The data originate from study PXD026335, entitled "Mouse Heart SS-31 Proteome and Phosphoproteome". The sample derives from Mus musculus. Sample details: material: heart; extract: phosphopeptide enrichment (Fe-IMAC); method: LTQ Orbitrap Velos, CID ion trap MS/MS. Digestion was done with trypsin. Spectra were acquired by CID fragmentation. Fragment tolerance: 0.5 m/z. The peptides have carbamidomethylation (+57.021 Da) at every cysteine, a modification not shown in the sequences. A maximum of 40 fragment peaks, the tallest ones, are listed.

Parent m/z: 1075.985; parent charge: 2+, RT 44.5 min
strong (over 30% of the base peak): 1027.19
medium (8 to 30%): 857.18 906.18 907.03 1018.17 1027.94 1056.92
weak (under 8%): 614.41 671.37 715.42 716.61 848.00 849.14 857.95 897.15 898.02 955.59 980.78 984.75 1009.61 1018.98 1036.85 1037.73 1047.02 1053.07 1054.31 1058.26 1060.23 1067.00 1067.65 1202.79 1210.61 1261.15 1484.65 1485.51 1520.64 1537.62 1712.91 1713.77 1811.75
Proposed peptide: LQVPGGDS(+79.97)DEETKTPSASPR - 80% or LQVPGGDSDEET(+79.97)KTPSASPR - 15% or LQVPGGDSDEETKT(+79.97)PSASPR - 5%
Same sequence; the site is what is uncertain.
Species: Mus musculus
Peak annotations under the best match: 614.41 (y6) | 715.42 (y7) | 716.61 (y7 iso1) | 848.00 (b17-H3PO4 2+) | 857.18 (y17-H3PO4 2+ or y16 2+) | 906.18 (y17 2+) | 955.59 (y18 2+) | 1027.19 (p-H3PO4 2+) | 1067.00 (p-H2O 2+) | 1202.79 (y11) | 1210.61 (b12-H3PO4) | 1484.65 (y13) | 1485.51 (y13 iso1) | 1520.64 (b14-NH3) | 1537.62 (b14) | 1712.91 (y17-H3PO4)